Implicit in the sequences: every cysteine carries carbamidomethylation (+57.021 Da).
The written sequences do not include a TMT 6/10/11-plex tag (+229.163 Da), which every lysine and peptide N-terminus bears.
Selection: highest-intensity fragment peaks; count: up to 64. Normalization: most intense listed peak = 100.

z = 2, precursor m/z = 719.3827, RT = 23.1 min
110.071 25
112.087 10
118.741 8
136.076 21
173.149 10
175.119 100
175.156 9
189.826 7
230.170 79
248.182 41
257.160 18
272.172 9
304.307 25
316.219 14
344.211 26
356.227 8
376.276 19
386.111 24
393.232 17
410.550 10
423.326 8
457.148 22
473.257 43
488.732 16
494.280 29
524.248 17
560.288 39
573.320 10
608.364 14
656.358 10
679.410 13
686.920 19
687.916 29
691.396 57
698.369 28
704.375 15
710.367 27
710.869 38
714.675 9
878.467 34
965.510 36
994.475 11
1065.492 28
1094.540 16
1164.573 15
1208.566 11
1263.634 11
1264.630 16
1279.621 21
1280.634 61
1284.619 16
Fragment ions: y1 +R = 175.119, y8 = 878.467, y9 +S = 965.510, y10 +E = 1094.540, b1 +N = 344.211, b2 +E = 473.257, b3 +S = 560.288, b7 = 994.475, b8 +A = 1065.492, b9 +V = 1164.573, b10 +V = 1263.634, y2-NH3 = 257.160, y3-NH3 = 356.227, a1 = 316.219, precursor-H2O^2 = 710.367, precursor-NH3^2 = 710.869, R-NH3 immonium = 112.087, Y immonium = 136.076, whole tag = 230.170, b10 M+1 = 1264.630
Proposed sequence: NESPSYSAVVR [near certain, 99%]
Modified residues: only the fixed ones
Calculated monoisotopic mass: 1436.7462 Da
Bond coverage: 7 of 10
Protein: Zinc finger FYVE domain-containing protein 26 (Zfyve26, D4A8G9)
Taxon: Rattus norvegicus
Order not fixed by the main ion series: P4-S7

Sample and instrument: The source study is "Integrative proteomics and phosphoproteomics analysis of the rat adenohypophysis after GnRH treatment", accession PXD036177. Source organism: Rattus norvegicus. Experimental condition: material: adenohypophysis; multiplexed conditions: negative control and GnRH (gonadorelin) treated. Digestion: trypsin. Precursors were fragmented using HCD; instrument: Q Exactive HF.